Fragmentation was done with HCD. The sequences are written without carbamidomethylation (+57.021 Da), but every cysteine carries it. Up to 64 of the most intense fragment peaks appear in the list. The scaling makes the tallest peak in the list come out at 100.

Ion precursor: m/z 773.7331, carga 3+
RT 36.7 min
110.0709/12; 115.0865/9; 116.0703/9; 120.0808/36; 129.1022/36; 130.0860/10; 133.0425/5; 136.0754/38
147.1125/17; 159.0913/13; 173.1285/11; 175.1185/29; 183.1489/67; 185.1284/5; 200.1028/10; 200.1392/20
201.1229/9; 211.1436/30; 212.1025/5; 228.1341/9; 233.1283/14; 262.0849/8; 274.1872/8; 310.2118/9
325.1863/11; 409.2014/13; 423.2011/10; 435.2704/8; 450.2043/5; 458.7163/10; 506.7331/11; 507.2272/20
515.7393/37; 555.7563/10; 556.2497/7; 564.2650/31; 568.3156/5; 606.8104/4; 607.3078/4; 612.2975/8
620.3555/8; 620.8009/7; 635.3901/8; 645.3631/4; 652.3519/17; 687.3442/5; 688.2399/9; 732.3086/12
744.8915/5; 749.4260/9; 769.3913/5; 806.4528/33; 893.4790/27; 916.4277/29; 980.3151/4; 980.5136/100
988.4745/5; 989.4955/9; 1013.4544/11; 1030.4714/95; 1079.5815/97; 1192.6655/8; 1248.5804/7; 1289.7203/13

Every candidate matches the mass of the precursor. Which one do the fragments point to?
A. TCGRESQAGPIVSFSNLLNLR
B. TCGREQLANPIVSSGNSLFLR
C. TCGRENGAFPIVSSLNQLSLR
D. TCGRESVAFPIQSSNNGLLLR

Candidate B.

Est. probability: 99%
Assignments: 120.08 [immonium F] | 133.04 [immonium C(cam)] | 173.13 [internal-SL-CO] | 175.12 [y1] | 183.15 [internal-PI-CO] | 185.13 [internal-LA] | 201.12 [internal-SL] | 211.14 [internal-PI] | 212.10 [internal-NP] | 262.08 [b2] | 310.21 [internal-PIV] | 325.19 [internal-NPI] | 423.20 [b7 2+] | 435.27 [y3] | 450.20 [b8-NH3 2+] | 458.72 [b8 2+] | 506.73 [b9-H2O 2+] | 507.23 [b9-NH3 2+] | 515.74 [b9 2+] | 555.76 [b10-NH3 2+] | 564.27 [b10 2+] | 612.30 [b11-NH3 2+] | 620.80 [b11 2+] | 635.39 [y5] | 645.36 [y12 2+] | 732.31 [b6] | 749.43 [y6] | 806.45 [y7] | 893.48 [y8] | 916.43 [b8] | 980.51 [y9] | 1030.47 [b9] | 1079.58 [y10] | 1192.67 [y11] | 1289.72 [y12]